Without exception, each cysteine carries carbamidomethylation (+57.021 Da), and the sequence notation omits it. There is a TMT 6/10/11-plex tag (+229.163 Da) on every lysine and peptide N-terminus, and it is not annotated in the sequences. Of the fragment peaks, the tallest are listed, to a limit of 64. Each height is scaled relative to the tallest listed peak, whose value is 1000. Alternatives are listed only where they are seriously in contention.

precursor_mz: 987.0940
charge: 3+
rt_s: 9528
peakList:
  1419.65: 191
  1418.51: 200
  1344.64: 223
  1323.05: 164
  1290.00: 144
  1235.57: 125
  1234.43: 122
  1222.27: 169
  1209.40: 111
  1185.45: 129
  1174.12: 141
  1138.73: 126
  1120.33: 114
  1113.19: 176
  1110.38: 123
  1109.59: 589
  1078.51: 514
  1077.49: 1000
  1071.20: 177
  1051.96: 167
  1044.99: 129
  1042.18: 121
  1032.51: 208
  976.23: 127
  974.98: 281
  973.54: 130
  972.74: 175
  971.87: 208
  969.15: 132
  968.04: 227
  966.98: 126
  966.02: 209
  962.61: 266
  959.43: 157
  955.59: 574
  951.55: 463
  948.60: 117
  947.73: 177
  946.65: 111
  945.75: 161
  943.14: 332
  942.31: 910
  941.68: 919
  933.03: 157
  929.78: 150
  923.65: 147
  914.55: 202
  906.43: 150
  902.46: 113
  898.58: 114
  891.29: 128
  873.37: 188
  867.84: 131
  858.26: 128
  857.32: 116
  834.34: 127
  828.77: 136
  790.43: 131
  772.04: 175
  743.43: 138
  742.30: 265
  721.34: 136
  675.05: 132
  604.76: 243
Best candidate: QAYEIQDPEDW[Dioxidation]DVHDDFYCPR
Confidence: 85%
Calculated mass: 2958.2606 Da
Share of listed intensity explained: 33%
Cleavages seen: 8 of 20
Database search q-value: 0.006
Protein: Keratocan (Kera, O35367)
Organism: Mus musculus
Residues the ladder does not order: Q1-E4, P8-E9, D10-D15, F17-C19, P20-R21
Marked peaks: {"b4": 721.34, "y5": 742.30, "y5 M+1": 743.43, "y12^2": 828.77, "b5": 834.34, "y6": 857.32, "y14^2": 941.68, "b6": 962.61, "b15^2": 1051.96, "b7": 1077.49, "b7 M+1": 1078.51, "y8 or b16^2": 1109.59, "y17^2": 1120.33, "b19^2": 1344.64}

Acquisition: The biological material was derived from Mus musculus. Whole eyes minus lens; reduction, alkylation, ethanol-chloroform precipitation, trypsin digestion, TMT11 labelling, pooled, high-pH reversed-phase fractionation into 12 fractions, SPS-MS3 on Orbitrap Fusion Lumos. Proteolysis: trypsin. Instrument: Orbitrap Fusion Lumos, CID. Fragments were measured at unit resolution, so match them within 0.5 m/z.